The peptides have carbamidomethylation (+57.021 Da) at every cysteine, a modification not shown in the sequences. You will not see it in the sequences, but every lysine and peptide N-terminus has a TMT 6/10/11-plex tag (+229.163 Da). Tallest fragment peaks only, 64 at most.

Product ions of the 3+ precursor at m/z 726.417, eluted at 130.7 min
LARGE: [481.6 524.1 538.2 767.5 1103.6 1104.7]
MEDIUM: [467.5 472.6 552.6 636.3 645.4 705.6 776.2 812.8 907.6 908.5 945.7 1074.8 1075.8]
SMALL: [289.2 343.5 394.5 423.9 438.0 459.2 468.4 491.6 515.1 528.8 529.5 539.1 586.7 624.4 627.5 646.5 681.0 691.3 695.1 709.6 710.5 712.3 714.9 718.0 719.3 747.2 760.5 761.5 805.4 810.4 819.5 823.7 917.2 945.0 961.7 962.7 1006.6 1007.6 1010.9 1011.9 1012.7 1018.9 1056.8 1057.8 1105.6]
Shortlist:
* KVTSSIPVFDLQDGGR (firm)
Formula: C91[13C]8H163N23[15N]2O29 | Calculated mass: 2176.2258 Da | Backbone bonds with an ion: 10 of 15
Matched peaks:
- 538.2: b6++
- 481.6: b5++
- 1103.6: y10+
- 645.4: y6+
- 907.6: y8+
- 1074.8: b6+
- 636.3: b8++
- 552.6: y10++
- 1075.8: b6+ 13C
- 438.0: b4++
- 646.5: y6+ 13C
- 289.2: y3+
- 760.5: y7+
- 709.6: b9++
- 961.7: b5+
- 394.5: b3++
- 1056.8: b6-H2O+
- 761.5: y7+ 13C
- 1006.6: y9+
- 823.7: b11++

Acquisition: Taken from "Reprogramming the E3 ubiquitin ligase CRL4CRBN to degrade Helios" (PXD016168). Source organism: Homo sapiens. Experimental condition: run type: fraction series; strain: Jurkat; material: cells; health: T-cell acute lymphoblastic leukemia cell line; time: 4 hours; tmt channels: vehicle (DMSO) x3, ALV1 1 µM, ALV2 1 µM; fraction: 20. Enzyme: trypsin. Which instrument and fragmentation? Orbitrap Fusion Lumos and CID. Expect fragment mass errors of up to 0.5 m/z.